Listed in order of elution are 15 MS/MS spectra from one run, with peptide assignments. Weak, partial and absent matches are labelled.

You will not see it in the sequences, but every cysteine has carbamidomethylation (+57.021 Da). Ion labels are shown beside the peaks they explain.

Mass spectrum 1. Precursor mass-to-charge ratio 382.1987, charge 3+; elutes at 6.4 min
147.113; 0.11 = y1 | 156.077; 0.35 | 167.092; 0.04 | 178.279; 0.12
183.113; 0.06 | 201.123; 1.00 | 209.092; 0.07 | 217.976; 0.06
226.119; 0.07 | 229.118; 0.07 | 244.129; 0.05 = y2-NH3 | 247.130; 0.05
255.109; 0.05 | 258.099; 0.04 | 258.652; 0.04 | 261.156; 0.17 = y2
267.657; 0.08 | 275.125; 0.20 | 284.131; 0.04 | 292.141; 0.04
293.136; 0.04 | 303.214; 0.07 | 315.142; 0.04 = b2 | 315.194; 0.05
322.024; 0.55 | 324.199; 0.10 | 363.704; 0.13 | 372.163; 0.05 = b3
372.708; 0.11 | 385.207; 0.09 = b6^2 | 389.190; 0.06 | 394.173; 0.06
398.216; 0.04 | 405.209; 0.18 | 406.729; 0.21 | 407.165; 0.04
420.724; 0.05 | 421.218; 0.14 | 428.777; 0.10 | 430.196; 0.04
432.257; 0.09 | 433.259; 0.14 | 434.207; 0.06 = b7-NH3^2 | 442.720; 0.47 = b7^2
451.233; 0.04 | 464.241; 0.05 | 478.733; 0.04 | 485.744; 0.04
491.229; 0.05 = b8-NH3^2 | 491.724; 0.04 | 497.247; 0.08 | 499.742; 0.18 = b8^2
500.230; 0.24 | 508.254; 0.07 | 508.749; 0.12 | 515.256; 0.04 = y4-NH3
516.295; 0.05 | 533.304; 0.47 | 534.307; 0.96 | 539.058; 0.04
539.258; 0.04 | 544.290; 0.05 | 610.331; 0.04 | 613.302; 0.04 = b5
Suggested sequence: (carb)-DRGQIRDNK
Conf.: about even, 60%

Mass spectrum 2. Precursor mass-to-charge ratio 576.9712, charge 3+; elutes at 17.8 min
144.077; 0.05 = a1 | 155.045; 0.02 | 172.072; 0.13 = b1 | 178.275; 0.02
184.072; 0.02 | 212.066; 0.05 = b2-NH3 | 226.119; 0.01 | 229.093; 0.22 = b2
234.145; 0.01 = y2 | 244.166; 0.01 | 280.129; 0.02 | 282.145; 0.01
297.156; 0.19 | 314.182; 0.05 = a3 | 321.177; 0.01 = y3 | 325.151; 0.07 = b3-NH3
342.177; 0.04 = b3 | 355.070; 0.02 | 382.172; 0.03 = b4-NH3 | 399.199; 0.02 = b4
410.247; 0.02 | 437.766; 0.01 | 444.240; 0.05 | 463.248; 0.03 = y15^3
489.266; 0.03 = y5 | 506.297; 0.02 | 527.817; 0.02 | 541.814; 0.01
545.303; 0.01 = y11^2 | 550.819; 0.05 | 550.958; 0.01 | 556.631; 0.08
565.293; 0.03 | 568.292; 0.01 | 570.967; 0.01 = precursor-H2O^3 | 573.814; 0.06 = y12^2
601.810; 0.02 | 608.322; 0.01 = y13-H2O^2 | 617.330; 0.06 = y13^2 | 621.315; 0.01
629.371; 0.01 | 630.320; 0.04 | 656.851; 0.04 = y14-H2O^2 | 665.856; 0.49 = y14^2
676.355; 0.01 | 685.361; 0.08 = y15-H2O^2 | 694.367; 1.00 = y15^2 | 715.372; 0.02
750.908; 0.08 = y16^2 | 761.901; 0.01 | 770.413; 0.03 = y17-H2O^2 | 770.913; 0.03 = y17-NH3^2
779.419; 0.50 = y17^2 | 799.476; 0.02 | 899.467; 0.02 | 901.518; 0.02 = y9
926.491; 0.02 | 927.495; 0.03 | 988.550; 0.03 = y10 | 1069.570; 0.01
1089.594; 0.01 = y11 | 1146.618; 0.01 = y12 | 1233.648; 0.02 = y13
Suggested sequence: (carb)-QGLGPSGTSGARKPASSK
Conf.: more likely than not, 70%

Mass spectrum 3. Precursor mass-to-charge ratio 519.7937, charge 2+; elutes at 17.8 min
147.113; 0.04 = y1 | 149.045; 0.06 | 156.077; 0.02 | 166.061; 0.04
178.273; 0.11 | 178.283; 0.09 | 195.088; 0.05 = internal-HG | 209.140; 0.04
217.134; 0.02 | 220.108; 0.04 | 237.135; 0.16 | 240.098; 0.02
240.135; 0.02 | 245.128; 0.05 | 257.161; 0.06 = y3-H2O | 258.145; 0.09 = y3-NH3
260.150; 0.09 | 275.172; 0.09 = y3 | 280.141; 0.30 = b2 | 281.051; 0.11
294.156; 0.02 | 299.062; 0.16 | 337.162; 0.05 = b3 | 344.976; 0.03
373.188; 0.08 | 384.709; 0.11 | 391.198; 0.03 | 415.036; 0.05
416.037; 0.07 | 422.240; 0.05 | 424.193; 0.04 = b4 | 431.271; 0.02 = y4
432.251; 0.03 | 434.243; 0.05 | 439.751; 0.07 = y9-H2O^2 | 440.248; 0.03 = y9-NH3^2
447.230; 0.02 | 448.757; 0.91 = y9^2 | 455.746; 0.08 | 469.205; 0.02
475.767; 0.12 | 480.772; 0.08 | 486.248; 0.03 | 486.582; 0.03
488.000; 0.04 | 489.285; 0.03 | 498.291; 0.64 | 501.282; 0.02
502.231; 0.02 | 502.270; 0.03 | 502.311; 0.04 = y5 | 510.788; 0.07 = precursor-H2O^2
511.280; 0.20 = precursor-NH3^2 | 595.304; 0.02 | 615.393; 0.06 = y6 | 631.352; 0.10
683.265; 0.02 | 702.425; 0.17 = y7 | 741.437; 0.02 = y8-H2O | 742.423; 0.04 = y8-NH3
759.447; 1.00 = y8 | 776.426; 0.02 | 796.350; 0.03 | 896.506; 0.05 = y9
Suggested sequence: (carb)-VHGSLARAGK
Conf.: highly likely, 85%
Monoisotopic mass: 1037.5730 Da

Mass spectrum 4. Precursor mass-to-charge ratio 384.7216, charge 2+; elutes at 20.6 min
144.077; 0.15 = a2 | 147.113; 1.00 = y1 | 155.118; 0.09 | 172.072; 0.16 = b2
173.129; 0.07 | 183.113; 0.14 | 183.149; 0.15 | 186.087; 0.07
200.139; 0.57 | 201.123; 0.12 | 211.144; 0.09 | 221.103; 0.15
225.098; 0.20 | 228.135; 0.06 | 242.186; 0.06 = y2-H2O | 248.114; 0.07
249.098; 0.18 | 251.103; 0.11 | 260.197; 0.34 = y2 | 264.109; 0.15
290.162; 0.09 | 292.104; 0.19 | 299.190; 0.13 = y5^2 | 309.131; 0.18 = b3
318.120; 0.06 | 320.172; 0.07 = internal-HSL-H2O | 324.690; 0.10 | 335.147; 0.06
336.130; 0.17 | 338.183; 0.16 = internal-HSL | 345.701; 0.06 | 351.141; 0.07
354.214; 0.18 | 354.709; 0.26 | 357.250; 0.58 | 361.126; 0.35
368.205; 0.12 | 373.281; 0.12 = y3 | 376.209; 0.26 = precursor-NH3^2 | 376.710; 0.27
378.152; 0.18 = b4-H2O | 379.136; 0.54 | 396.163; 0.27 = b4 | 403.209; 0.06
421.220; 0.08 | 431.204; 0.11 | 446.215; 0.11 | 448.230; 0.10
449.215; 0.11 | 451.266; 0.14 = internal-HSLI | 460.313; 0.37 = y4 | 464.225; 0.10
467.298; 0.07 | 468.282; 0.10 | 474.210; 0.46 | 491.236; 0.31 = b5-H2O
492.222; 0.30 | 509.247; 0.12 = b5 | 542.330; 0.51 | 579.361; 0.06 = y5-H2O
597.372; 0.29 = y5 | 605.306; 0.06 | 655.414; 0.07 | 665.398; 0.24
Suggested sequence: (carb)-AGHSLIK
Conf.: highly likely, 90%
Monoisotopic mass: 767.4290 Da

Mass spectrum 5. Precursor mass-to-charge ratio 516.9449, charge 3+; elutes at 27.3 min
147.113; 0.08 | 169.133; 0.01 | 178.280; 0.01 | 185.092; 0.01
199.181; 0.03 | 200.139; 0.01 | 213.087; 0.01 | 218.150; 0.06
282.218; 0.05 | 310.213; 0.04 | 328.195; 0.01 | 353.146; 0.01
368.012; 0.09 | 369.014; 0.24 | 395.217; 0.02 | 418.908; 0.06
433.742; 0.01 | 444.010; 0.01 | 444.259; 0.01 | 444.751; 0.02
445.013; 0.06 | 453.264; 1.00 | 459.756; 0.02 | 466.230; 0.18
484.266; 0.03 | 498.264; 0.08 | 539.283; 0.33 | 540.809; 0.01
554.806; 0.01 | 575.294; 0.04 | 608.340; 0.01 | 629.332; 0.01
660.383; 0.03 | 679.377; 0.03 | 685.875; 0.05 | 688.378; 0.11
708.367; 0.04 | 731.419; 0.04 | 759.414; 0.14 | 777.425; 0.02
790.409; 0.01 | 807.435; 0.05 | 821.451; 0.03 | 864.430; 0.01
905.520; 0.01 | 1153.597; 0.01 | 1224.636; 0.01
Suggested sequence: none found

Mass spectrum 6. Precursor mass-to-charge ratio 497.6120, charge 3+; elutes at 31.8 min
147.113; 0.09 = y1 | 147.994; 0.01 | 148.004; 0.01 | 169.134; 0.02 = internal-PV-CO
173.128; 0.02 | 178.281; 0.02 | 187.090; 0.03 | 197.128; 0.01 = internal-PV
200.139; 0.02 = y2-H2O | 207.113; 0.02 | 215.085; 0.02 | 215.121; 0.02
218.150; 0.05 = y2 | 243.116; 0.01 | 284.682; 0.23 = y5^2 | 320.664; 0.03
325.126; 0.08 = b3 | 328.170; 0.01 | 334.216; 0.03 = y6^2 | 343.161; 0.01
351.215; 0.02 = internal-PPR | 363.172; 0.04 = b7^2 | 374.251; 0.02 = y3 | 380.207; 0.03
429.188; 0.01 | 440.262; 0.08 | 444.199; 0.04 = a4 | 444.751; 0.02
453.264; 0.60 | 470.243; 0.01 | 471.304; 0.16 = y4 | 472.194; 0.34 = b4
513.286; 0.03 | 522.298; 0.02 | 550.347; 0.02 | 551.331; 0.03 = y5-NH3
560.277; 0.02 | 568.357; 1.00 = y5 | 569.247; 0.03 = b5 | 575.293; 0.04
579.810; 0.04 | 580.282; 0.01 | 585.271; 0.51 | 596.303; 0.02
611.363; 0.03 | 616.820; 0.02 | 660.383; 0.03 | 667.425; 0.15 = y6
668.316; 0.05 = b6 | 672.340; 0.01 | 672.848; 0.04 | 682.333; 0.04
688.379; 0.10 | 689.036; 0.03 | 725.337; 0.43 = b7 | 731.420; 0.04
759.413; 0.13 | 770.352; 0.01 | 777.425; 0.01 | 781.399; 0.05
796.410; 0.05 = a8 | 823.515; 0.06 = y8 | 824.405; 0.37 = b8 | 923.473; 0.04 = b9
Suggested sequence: (carb)-GSHFPVGVVPPRAK
Conf.: highly likely, 85%
Monoisotopic mass: 1489.8154 Da

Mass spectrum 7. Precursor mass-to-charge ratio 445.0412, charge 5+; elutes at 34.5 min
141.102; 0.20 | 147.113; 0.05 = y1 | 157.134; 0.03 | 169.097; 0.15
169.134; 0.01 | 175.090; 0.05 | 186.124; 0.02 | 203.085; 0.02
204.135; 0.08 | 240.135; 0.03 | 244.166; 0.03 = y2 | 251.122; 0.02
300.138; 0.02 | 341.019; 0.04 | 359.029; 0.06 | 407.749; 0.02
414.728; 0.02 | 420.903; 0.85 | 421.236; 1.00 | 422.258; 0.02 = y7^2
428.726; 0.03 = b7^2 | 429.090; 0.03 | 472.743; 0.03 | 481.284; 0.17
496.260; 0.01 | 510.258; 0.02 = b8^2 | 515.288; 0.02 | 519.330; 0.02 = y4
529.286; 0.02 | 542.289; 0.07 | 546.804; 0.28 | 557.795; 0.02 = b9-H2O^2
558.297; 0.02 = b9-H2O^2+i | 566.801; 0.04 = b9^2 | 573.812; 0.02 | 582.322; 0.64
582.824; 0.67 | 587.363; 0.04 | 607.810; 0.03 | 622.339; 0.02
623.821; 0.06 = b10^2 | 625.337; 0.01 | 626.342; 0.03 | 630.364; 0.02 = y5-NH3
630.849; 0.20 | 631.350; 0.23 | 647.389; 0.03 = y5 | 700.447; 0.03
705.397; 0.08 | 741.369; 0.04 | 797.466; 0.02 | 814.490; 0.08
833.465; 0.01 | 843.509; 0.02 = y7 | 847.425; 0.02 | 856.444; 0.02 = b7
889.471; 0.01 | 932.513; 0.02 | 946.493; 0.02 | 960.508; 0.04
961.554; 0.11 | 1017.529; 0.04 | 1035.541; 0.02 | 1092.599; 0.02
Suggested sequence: YSLRAQHYINMPVQFKPK picked at isotope +1
Conf.: highly likely, 90%
Monoisotopic mass: 2219.1674 Da

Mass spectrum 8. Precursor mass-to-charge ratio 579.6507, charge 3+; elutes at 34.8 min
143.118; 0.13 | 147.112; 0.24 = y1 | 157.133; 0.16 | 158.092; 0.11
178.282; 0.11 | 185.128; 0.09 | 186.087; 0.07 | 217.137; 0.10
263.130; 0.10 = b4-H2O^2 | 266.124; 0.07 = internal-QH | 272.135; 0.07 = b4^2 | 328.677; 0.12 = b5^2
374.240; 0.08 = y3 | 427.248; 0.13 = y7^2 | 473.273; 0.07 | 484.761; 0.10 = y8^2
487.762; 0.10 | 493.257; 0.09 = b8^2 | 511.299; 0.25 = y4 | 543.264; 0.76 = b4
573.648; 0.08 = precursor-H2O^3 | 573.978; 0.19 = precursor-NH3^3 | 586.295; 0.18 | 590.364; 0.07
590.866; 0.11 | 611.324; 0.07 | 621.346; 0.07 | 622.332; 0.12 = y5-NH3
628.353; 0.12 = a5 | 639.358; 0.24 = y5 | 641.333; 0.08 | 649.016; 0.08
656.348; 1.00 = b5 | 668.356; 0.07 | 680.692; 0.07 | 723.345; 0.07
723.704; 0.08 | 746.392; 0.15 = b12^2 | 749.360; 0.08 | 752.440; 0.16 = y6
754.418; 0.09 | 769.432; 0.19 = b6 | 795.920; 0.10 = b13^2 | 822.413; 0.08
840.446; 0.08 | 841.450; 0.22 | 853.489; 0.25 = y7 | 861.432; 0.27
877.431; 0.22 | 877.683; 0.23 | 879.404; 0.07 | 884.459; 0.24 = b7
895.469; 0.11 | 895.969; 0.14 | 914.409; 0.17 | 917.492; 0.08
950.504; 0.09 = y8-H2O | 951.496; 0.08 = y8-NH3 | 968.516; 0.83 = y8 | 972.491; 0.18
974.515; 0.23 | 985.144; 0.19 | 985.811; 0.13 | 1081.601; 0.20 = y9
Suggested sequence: (carb)-RQSQLIDTLQHQVK
Conf.: more likely than not, 80%

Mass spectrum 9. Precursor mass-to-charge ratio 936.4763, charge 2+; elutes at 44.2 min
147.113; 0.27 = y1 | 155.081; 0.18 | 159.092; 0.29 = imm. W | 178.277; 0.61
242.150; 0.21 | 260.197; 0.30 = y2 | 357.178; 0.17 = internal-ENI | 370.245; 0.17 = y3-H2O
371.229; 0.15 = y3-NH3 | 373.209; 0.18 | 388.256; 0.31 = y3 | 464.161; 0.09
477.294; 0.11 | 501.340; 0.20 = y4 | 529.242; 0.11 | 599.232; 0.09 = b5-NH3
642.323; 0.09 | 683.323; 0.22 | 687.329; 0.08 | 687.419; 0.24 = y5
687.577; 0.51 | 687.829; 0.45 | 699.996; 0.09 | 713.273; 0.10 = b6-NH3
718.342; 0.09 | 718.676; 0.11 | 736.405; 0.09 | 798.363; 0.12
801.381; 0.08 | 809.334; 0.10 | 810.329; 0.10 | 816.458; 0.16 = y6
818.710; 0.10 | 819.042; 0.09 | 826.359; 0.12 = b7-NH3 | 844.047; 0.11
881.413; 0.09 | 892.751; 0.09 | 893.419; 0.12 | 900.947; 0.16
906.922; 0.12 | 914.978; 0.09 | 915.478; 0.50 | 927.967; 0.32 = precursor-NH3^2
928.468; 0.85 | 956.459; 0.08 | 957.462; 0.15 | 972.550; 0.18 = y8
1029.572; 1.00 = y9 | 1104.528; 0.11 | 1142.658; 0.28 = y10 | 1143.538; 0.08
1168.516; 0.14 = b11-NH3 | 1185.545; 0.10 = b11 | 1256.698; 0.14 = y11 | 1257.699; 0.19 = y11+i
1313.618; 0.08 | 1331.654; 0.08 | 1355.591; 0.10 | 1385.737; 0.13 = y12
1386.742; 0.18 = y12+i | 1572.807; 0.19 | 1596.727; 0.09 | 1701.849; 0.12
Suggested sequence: (carb)-KEGEENIGGVEWLQIK
Conf.: highly likely, 90%
Monoisotopic mass: 1870.9425 Da

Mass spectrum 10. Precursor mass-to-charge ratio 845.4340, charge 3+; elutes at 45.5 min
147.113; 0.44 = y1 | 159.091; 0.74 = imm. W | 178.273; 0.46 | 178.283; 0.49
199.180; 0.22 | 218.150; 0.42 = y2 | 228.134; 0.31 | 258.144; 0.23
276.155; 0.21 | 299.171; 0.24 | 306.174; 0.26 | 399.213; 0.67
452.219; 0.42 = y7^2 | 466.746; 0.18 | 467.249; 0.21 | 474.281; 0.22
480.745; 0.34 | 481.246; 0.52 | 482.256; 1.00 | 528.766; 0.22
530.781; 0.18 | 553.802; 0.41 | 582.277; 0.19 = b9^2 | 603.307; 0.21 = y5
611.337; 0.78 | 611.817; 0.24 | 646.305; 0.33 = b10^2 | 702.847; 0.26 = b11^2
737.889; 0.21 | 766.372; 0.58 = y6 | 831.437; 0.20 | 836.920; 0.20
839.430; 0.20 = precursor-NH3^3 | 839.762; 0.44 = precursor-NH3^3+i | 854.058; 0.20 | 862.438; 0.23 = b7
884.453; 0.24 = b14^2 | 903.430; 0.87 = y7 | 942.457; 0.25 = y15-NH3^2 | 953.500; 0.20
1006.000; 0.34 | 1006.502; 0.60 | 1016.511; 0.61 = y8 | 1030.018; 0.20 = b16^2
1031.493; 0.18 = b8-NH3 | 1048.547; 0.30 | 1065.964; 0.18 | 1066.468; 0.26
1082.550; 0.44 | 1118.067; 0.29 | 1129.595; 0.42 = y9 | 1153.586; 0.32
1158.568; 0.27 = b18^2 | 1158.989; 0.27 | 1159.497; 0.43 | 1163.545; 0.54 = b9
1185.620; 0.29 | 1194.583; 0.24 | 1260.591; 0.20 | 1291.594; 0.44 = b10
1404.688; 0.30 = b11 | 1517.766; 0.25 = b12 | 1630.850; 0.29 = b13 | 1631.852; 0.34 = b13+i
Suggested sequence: FSLERQTWDQLLLHYQQEAK picked at isotope +1
Conf.: almost certain, 99%
Monoisotopic mass: 2532.2761 Da

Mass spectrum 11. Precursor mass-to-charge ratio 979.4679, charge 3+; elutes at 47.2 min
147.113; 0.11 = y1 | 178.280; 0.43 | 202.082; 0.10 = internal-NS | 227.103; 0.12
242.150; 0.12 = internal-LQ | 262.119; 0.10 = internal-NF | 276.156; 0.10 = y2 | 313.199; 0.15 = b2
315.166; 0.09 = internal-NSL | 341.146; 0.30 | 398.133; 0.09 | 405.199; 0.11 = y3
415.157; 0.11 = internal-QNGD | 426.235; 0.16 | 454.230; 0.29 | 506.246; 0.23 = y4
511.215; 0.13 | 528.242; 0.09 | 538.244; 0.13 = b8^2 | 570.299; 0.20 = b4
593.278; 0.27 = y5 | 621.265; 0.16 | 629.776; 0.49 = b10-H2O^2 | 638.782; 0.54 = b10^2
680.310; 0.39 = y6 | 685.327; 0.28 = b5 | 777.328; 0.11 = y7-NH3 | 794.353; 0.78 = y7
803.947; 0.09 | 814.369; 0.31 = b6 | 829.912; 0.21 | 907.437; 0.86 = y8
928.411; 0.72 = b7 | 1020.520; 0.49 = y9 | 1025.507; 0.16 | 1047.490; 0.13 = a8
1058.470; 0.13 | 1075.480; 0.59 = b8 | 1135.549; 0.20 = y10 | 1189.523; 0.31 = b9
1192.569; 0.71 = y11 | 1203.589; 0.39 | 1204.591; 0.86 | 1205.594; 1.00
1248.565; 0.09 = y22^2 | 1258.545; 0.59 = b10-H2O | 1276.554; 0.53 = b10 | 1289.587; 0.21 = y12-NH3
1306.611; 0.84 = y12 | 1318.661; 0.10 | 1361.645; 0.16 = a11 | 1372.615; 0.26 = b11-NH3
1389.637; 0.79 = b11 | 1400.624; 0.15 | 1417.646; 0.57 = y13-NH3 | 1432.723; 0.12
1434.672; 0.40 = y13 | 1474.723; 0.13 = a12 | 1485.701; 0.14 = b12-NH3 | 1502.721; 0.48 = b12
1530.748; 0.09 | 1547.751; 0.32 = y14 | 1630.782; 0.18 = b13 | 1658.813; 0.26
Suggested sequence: (carb)-IRQEDENFNSLLQNGDILNSSTEEK
Conf.: more likely than not, 70%

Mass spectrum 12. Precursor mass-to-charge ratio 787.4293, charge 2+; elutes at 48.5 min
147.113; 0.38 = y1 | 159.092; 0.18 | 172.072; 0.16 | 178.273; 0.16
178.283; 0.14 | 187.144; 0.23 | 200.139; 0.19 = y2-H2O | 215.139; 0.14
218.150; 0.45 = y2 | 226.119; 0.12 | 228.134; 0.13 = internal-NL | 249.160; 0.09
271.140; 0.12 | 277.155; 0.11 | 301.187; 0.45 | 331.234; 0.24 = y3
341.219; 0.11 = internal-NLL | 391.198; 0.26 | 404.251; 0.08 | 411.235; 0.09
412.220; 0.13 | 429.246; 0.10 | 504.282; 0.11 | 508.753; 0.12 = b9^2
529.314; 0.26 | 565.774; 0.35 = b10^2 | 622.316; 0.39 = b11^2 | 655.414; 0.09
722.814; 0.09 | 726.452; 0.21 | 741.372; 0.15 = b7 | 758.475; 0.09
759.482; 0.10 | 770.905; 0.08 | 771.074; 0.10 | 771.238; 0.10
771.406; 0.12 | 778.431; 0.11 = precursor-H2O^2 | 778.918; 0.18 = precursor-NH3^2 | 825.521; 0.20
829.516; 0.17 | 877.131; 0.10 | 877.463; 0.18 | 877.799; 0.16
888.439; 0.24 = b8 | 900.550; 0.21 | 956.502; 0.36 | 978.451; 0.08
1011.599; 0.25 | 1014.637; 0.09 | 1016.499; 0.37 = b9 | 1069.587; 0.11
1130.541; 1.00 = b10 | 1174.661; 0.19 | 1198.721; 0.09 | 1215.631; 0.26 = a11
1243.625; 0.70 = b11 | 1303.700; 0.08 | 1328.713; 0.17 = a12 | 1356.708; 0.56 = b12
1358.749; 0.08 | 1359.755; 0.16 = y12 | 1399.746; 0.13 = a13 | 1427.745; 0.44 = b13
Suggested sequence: VDGIRMS(-h2o)FQNLLAK
Conf.: more likely than not, 80%

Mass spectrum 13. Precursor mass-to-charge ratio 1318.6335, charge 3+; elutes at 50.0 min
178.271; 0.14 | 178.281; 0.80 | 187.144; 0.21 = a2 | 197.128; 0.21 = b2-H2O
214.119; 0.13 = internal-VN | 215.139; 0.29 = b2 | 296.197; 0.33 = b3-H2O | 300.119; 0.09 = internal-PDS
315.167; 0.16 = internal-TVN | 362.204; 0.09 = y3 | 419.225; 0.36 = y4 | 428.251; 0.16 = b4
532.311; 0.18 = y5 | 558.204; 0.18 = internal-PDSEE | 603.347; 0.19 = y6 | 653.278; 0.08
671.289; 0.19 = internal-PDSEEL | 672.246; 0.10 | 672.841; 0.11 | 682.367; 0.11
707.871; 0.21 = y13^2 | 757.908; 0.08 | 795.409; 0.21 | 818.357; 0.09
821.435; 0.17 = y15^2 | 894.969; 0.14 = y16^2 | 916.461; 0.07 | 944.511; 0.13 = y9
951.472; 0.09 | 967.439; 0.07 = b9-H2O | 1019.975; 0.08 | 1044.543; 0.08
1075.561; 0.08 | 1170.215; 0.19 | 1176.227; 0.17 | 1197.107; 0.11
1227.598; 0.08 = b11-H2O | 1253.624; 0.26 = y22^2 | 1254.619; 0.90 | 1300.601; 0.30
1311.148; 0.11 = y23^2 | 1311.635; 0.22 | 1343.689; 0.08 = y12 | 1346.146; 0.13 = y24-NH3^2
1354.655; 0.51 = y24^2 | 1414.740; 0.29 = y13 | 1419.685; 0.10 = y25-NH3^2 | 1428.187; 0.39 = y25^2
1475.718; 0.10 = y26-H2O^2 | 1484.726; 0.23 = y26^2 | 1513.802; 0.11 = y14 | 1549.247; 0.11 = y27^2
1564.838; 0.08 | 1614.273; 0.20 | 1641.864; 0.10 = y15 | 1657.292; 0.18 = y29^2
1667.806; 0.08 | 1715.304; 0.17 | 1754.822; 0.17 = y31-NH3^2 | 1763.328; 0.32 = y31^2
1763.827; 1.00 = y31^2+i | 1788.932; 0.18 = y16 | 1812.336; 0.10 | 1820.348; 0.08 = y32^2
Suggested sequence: ITVNPDSEELFSDNENNFVFQVANERNNLALGNTK picked at isotope +1
Conf.: almost certain, 99%
Monoisotopic mass: 3951.8875 Da

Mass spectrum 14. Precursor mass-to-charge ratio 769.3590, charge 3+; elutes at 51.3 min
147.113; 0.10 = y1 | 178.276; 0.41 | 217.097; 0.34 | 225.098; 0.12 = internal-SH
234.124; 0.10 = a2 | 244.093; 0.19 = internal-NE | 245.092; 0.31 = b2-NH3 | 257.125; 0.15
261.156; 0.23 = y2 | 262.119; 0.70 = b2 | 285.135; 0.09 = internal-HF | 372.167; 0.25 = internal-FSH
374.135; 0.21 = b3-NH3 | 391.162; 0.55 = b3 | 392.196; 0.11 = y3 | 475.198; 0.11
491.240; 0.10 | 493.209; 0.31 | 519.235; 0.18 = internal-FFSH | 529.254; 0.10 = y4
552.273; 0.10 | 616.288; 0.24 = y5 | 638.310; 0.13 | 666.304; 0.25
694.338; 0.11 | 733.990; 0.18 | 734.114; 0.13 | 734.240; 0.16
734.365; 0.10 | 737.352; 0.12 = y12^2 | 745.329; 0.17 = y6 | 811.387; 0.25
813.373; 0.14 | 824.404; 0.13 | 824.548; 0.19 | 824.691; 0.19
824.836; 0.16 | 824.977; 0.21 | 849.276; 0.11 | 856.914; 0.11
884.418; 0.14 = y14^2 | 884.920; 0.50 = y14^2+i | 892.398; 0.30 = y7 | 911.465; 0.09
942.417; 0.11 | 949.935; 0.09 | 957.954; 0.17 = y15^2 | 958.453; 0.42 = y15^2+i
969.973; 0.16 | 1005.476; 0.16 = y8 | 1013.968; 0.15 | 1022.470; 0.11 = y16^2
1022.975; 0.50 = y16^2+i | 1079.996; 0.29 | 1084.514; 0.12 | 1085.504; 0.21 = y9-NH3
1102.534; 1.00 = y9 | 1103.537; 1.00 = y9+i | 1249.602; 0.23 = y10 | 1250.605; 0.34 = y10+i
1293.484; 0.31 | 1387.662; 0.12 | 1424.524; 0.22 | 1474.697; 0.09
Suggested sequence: FNEFFFSHFPLFESHMNK picked at isotope +1
Conf.: almost certain, 99%
Monoisotopic mass: 2304.0462 Da

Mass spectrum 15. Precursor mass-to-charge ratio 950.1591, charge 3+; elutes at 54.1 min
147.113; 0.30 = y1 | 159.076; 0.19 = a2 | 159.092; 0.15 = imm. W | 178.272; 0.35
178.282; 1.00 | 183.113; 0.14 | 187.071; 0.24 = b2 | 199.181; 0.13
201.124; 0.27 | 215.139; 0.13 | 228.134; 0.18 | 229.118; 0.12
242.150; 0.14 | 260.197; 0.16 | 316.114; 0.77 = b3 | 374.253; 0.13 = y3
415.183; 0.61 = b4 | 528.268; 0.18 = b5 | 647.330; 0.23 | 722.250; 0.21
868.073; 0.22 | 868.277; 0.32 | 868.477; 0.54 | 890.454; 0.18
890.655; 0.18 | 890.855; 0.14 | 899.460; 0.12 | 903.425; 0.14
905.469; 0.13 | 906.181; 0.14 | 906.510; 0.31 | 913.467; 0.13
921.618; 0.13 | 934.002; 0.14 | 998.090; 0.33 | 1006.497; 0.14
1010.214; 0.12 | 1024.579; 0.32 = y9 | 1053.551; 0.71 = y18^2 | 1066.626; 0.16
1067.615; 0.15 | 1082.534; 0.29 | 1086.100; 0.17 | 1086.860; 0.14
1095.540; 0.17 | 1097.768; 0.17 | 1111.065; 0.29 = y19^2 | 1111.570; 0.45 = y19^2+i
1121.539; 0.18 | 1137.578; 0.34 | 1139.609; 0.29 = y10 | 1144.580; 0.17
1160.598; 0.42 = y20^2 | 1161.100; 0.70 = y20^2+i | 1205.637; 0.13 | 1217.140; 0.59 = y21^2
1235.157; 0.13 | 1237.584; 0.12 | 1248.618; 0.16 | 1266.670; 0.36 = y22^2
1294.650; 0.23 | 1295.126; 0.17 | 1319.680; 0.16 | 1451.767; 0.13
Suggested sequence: DAEVIVDWRPLDDALDSSSILYARK picked at isotope +1
Conf.: highly likely, 90%
Monoisotopic mass: 2846.4450 Da

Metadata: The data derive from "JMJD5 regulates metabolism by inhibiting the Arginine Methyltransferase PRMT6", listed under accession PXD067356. The study's record names Homo sapiens and Mus musculus. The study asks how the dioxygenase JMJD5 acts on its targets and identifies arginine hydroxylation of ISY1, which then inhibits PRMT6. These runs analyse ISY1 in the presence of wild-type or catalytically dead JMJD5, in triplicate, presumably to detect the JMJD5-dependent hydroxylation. The sample: genotype: JMJD5 catalytically dead mutant. Digestion: trypsin. Fragmentation was carried out by HCD, with Orbitrap Fusion Lumos as the instrument.